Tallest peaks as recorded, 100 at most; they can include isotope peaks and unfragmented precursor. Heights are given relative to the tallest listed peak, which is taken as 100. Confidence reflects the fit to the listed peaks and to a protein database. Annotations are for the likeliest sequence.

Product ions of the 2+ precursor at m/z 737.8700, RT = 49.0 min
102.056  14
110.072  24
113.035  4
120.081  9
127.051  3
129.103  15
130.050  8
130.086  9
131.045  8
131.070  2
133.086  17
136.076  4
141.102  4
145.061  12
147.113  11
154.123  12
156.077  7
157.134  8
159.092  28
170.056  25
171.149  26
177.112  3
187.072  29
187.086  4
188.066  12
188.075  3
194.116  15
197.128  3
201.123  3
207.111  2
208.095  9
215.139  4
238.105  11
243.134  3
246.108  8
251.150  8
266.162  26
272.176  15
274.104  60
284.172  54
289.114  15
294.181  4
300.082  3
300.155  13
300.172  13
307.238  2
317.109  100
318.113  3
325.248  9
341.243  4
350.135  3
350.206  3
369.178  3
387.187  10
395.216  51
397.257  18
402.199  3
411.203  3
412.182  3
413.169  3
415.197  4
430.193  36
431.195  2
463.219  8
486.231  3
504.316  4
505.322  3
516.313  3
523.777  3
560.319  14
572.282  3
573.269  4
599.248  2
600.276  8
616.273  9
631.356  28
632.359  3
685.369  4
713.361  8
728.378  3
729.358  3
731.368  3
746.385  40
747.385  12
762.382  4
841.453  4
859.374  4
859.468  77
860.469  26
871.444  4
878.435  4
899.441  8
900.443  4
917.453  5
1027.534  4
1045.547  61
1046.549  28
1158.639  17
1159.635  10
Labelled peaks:
m/z 102.056: immonium E
m/z 110.072: immonium H
m/z 129.103: y1-H2O
m/z 130.086: y1-NH3
m/z 131.045: b1
m/z 136.076: immonium Y
m/z 147.113: y1
m/z 159.092: immonium W
m/z 170.056: b2-H2O
m/z 187.072: internal-GE
m/z 188.066: b2
m/z 188.075: internal-GE isotope
m/z 215.139: internal-EL-CO
m/z 243.134: internal-EL
m/z 251.150: internal-LH
m/z 266.162: y2-H2O
m/z 272.176: internal-LW-CO
m/z 284.172: y2
m/z 289.114: a3
m/z 300.155: internal-GEL
m/z 300.172: internal-LW
m/z 317.109: b3
m/z 318.113: b3 isotope
m/z 350.135: internal-DAY
m/z 397.257: y3
m/z 402.199: a4
m/z 412.182: b4-H2O
m/z 415.197: internal-WLD
m/z 430.193: b4
m/z 431.195: b4 isotope
m/z 463.219: internal-LDAY
m/z 486.231: internal-GELW
m/z 560.319: y4
m/z 616.273: b5
m/z 631.356: y5
m/z 632.359: y5 isotope
m/z 728.378: y6-H2O
m/z 729.358: b6
m/z 746.385: y6
m/z 747.385: y6 isotope
m/z 841.453: y7-H2O
m/z 859.468: y7
m/z 860.469: y7 isotope
m/z 1027.534: y8-H2O
m/z 1045.547: y8
m/z 1046.549: y8 isotope
m/z 1158.639: y9
m/z 1159.635: y9 isotope
Proposed peptide: [+43.0058]-SGELWLDAYLHK (prob. 0.90)
Mods: carbamylation on the N-terminus
Formula: C68H99N17O20
Theoretical neutral mass: 1473.7252 Da
Backbone bonds with an ion: 11 of 11
Residues the ladder does not order: none

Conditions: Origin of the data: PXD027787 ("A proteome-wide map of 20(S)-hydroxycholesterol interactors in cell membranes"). Sampled organism(s): Mus musculus. Experimental condition: strain: NIH3T3; material: cell lysate; extract: biotinylated 20(S)-hydroxycholesterol probe pulldown. The protease used was trypsin. Fragmented using HCD.